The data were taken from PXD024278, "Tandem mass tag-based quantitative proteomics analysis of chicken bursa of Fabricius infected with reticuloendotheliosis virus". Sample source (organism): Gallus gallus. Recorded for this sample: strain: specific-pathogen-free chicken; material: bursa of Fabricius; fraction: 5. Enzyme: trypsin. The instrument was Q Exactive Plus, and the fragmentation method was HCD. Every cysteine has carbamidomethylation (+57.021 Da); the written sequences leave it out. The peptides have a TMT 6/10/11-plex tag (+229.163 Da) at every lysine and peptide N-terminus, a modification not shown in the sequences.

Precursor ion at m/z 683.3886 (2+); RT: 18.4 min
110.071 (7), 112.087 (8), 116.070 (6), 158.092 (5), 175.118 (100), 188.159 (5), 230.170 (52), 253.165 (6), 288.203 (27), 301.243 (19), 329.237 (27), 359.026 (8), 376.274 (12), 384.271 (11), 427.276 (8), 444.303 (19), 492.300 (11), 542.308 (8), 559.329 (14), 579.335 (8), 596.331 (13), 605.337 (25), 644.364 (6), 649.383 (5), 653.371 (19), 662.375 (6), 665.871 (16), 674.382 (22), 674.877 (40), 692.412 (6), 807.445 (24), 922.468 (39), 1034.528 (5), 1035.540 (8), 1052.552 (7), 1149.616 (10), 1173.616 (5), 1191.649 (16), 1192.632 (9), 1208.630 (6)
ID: VYSLDDIRR
Match confidence: very strong
Molecular formula: C57[13C]4H101N16[15N]O18
Share of listed intensity explained: 68%
Cleavages seen: 7 of 8
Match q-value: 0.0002
Observed mass: 1364.763 Da
Order not shown by the fragments: I7-R8
Marked peaks:
110.071 7 n/a
112.087 8 imm(R-NH3)
116.070 6 n/a
158.092 5 y1-NH3
175.118 100 y1
188.159 5 n/a
230.170 52 cleaved tag
253.165 6 n/a
288.203 27 n/a
301.243 19 a1
329.237 27 b1
359.026 8 n/a
376.274 12 n/a
384.271 11 n/a
427.276 8 y3-NH3
444.303 19 y3
492.300 11 b2
542.308 8 y4-NH3
559.329 14 y4
579.335 8 b3
596.331 13 b8(2+)
605.337 25 n/a
644.364 6 n/a
649.383 5 n/a
653.371 19 n/a
662.375 6 n/a
665.871 16 n/a
674.382 22 p-H2O(2+)
674.877 40 p-NH3(2+)
692.412 6 b4
807.445 24 b5
922.468 39 b6
1034.528 5 n/a
1035.540 8 n/a
1052.552 7 n/a
1149.616 10 n/a
1173.616 5 n/a
1191.649 16 b8
1192.632 9 n/a
1208.630 6 n/a